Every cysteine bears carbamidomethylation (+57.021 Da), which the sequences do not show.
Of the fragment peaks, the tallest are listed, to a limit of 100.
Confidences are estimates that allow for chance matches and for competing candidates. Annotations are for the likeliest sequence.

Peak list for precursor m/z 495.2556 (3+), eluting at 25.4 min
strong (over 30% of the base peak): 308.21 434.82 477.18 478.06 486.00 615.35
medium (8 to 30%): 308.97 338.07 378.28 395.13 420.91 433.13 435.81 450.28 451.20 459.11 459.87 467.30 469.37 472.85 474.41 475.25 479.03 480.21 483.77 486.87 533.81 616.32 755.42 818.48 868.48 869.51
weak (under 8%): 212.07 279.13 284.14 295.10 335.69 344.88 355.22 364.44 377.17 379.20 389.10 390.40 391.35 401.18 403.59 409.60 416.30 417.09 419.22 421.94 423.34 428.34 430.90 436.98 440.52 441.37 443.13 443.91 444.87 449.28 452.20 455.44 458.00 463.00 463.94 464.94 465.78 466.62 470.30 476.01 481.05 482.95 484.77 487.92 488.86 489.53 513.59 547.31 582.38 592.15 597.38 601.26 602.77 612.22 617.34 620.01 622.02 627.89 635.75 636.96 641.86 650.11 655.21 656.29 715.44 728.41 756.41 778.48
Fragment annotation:
615.35 → b7+
308.21 → b7++
728.41 → b8+ +I
616.32 → b7+ isotope
Putative peptide: VNSAGDAIGLQPDAR
Estimated probability: 0.85
Close rivals: anything else (prob. 0.15)
Modifications: none | Theoretical neutral mass: 1482.7427 Da | Explained intensity: 11% | Observed mass: 1482.745 Da | Order not fixed by the main ion series: V1-A7, G9-R15

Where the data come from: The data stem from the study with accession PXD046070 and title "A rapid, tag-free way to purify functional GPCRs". organism=Chlorocebus aethiops. Conditions of this sample: material: affinity-purified beta2 adrenergic receptor fractions, gel band; treatment: Galpha C-terminal peptide affinity purification. Peptides were produced with trypsin as the protease. Recorded with CID fragmentation (instrument: Orbitrap Fusion). Fragment masses are of low resolution, good to about 0.5 m/z.